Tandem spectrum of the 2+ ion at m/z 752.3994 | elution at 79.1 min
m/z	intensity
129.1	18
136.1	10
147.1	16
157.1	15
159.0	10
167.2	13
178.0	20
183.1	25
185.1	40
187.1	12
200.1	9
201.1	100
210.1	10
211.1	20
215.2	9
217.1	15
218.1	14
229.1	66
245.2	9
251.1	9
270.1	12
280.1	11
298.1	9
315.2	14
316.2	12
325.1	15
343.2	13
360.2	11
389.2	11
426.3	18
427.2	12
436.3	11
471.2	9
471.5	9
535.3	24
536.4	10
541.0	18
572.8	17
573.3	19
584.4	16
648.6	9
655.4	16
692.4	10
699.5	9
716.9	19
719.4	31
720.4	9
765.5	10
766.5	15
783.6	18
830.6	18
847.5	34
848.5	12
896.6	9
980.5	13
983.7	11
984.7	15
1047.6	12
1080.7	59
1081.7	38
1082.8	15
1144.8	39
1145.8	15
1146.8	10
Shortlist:
- EVMPSIQALGM[+15.9949]LAK [secure]
Monoisotopic mass: 1502.7837 Da | Precursor error: +0.4 ppm | Matched intensity: 38% | Cleavages seen: 8 of 13 | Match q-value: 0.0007 | Residues the ladder does not order: E1-V2, S5-I6, A8-L9, G10-L12
Explained peaks: 147.1 y1; 218.1 y2; 535.3 y5; 719.4 y7; 847.5 y8; 1047.6 y10; 1144.8 y11; 229.1 b2; 360.2 b3; 129.1 y1-H2O; 200.1 y2-H2O; 211.1 b2-H2O; 201.1 a2; 536.4 y5 isotope; 720.4 y7 isotope; 848.5 y8 isotope; 1145.8 y11 isotope

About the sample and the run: The protease used was trypsin. Fragmentation | HCD. Low-resolution MS/MS; allow 0.5 m/z on fragment masses.